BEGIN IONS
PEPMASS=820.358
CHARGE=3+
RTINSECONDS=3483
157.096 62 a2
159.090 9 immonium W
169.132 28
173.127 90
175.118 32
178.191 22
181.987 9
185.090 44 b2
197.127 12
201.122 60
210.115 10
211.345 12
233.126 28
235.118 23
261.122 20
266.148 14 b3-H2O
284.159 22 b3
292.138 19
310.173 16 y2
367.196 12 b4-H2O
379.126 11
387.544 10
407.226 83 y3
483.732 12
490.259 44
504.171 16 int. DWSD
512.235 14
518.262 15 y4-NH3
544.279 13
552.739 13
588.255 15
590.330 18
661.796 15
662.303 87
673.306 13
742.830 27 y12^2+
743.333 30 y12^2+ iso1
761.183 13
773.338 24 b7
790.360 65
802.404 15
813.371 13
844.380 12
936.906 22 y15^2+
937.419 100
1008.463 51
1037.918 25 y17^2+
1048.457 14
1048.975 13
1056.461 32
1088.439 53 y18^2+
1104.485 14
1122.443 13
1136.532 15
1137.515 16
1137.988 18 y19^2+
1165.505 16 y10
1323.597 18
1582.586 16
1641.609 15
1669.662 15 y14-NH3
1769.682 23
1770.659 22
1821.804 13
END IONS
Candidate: SPVTSDWSDYRPDSDSEQPYK
Est. probability: 0.90
Runners-up: -
Modifications: none | Molecular formula: C106H151N27O41 | Calculated monoisotopic mass: 2458.0561 Da | Share of listed intensity explained: 32% | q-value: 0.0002 | Source protein: Oxygen-regulated protein 1 (RP1, P56715) | Protein's organism: Homo sapiens | Observed mass: 2458.052 Da | Residues the ladder does not order: S1-P2, S5-D6, S8-D9, Y10-R11, P12-Q18, Y20-K21
Probable co-eluting peptide: SLFPGHPHSAYEQAFQGDESVR [z=3] - y1 175.118, b2 201.122, y4 490.259, y6 662.303, y7 790.360, y9 1008.463, b12 1323.597

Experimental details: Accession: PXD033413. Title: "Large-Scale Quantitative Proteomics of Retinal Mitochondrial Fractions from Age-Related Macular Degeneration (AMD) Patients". The origin of the sample is Homo sapiens. Conditions of this sample: material: retinal pigment epithelium, organelle-enriched fraction; clinical group: early AMD (Minnesota Grading System stage 2). Proteolysis: trypsin. These spectra were measured on Orbitrap Fusion Lumos.